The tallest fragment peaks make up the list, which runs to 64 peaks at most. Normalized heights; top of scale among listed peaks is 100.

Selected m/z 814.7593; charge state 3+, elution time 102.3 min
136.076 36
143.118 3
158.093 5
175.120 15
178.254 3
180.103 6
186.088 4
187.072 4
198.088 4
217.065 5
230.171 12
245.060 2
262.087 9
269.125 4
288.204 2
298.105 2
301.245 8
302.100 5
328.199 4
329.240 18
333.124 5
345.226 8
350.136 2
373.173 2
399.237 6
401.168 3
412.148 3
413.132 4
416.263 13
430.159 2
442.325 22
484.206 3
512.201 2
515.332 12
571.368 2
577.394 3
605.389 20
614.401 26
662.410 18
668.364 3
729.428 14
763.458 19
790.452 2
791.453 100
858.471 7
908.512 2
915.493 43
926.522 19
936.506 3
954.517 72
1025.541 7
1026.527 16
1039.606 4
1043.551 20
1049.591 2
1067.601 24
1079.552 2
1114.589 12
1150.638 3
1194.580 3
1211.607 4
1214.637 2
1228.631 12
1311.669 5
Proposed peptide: [TMT6plex]-VLYGEYLM[Oxidation]NAQGEDVVAGIR
Posterior probability: 99%
Elemental formula: C105[13C]4H173N26[15N]O34S | Share of listed intensity explained: 92% | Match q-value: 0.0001 | Protein match: Pyruvate, phosphate dikinase (Dhaf_4251, B8FUI7) | Protein positions: 267-286 | Observed mass: 2441.256 Da
Peaks accounted for:
175.120	y1
288.204	y2
345.226	y3
416.263	y4
515.332	y5
614.401	y6
729.428	y7
858.471	y8
915.493	y9
1043.551	y10
1114.589	y11
1228.631	y12
329.240	b1
442.325	b2
605.389	b3
662.410	b4
791.453	b5
954.517	b6
1067.601	b7
1214.637	b8
158.093	y1-NH3
328.199	y3-NH3
399.237	y4-NH3
1025.541	y10-H2O
1026.527	y10-NH3
1211.607	y12-NH3
1311.669	y13-CH4SO
936.506	b6-H2O
1049.591	b7-H2O
1150.638	b8-CH4SO
301.245	a1
577.394	a3
763.458	a5
926.522	a6
1039.606	a7
186.088	internal-NA
187.072	internal-GE
262.087	internal-M[Oxidation]N
302.100	internal-GED
333.124	internal-M[Oxidation]NA
350.136	internal-YGE
401.168	internal-GEDV
430.159	internal-QGED
136.076	immonium Y
230.171	whole tag

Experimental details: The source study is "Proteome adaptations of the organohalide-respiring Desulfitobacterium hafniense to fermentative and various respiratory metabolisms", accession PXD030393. The sample was obtained from Desulfitobacterium hafniense DCB-2. Sample details: strain: DCB-2; material: cells; extract: OFF-Gel peptide fraction; fraction: 01. Proteolysis was carried out with trypsin. Setup: Orbitrap Fusion Lumos, HCD.